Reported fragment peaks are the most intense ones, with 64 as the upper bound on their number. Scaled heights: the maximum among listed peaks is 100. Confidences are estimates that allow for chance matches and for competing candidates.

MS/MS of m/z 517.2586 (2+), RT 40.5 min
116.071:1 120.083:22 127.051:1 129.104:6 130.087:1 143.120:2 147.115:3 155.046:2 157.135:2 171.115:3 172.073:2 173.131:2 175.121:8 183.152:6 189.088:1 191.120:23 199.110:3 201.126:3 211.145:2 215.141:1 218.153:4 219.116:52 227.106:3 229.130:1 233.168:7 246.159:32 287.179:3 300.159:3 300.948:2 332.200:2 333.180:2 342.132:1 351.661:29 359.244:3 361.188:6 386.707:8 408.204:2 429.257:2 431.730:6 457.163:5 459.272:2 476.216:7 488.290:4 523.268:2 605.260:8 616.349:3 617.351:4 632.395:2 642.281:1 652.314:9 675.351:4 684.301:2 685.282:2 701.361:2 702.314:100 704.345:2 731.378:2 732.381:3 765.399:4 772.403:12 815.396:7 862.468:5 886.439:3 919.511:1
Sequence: FAIPEDDAR (prob. 99%)
Modifications: none
Calculated mass: 1032.4876 Da
Error: +14.5 ppm
Intensity explained: 72%
Bond coverage: 8 of 8
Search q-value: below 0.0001
Order not shown by the fragments: none
Marked peaks:
116.071 1 unassigned
120.083 22 imm(F)
127.051 1 unassigned
129.104 6 unassigned
130.087 1 unassigned
143.120 2 unassigned
147.115 3 unassigned
155.046 2 unassigned
157.135 2 unassigned
171.115 3 unassigned
172.073 2 unassigned
173.131 2 unassigned
175.121 8 y1
183.152 6 internal-IP-CO
189.088 1 unassigned
191.120 23 a2
199.110 3 internal-PE-CO
201.126 3 unassigned
211.145 2 internal-IP
215.141 1 unassigned
218.153 4 unassigned
219.116 52 b2
227.106 3 internal-PE
229.130 1 y2-NH3
233.168 7 unassigned
246.159 32 y2
287.179 3 unassigned
300.159 3 unassigned
300.948 2 unassigned
332.200 2 b3
333.180 2 unassigned
342.132 1 internal-PED
351.661 29 y6++
359.244 3 unassigned
361.188 6 y3
386.707 8 unassigned
408.204 2 y7++
429.257 2 b4
431.730 6 unassigned
457.163 5 internal-PEDD
459.272 2 unassigned
476.216 7 y4
488.290 4 unassigned
523.268 2 unassigned
605.260 8 y5
616.349 3 unassigned
617.351 4 unassigned
632.395 2 unassigned
642.281 1 unassigned
652.314 9 unassigned
675.351 4 unassigned
684.301 2 y6-H2O
685.282 2 y6-NH3
701.361 2 unassigned
702.314 100 y6
704.345 2 unassigned
731.378 2 unassigned
732.381 3 unassigned
765.399 4 unassigned
772.403 12 unassigned
815.396 7 y7
862.468 5 unassigned
886.439 3 y8
919.511 1 unassigned

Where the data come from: Recorded for this sample: material: bacterial cells; medium: meat simulation medium; time: exponential growth phase. Digestion enzyme: trypsin. Spectra were acquired by HCD fragmentation; the instrument was Q Exactive HF-X.